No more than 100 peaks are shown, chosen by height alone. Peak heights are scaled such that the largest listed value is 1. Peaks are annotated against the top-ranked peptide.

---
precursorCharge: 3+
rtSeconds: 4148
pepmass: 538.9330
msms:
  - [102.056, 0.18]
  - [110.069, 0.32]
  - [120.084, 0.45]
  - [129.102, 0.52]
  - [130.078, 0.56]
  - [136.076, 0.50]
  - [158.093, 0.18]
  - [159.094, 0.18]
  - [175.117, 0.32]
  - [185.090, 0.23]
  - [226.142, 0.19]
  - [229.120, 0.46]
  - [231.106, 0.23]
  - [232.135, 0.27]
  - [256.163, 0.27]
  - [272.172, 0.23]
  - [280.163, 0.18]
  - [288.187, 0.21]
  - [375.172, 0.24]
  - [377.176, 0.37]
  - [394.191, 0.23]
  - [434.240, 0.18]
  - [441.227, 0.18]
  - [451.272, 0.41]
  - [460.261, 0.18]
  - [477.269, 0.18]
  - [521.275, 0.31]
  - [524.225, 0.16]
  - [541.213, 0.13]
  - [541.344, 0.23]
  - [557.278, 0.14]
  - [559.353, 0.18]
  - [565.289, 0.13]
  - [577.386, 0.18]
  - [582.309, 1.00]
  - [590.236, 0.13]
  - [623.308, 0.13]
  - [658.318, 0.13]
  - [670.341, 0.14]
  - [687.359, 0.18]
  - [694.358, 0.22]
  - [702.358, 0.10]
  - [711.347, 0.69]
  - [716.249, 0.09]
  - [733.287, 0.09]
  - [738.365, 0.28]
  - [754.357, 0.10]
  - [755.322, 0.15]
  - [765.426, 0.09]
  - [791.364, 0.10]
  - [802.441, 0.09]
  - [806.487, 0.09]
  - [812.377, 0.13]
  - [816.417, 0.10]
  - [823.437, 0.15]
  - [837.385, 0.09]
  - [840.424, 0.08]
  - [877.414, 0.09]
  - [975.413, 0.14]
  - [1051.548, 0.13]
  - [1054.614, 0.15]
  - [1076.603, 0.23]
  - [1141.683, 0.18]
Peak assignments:
175.117 y1 +R
451.272 y3 +YL
226.142 y3²⁺
582.309 y4 +M
711.347 y5 +E
375.172 b3 +MKD
702.358 b6 +LVD
158.093 y1-NH3
434.240 y3-NH3
565.289 y4-NH3
102.056 Imm-E
136.076 Imm-Y
First choice: MKDLVDTTEMYLR
Confidence: very strong, 99%
Mods: none; Calculated monoisotopic mass: 1613.7793 Da; Mass error: -1.3 ppm; Matched intensity: 29%; Bond coverage: 6 of 12; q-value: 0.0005; Protein: Diphtheria toxin repressor (dtxR, Q8NP95); Residues: 1-13; Residues the ladder does not order: M1-D3, L4-D6, Y11-L12

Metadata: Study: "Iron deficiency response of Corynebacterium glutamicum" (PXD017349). Sampled organism(s): Corynebacterium glutamicum ATCC 13032. Experimental condition: strain: ATCC 13032; genotype: wild type; material: cells; medium: glucose minimal medium; time: late exponential phase; treatment: regular iron; dose: 36 µM iron. Proteins were proteolysed with trypsin. Spectra from TripleTOF 6600.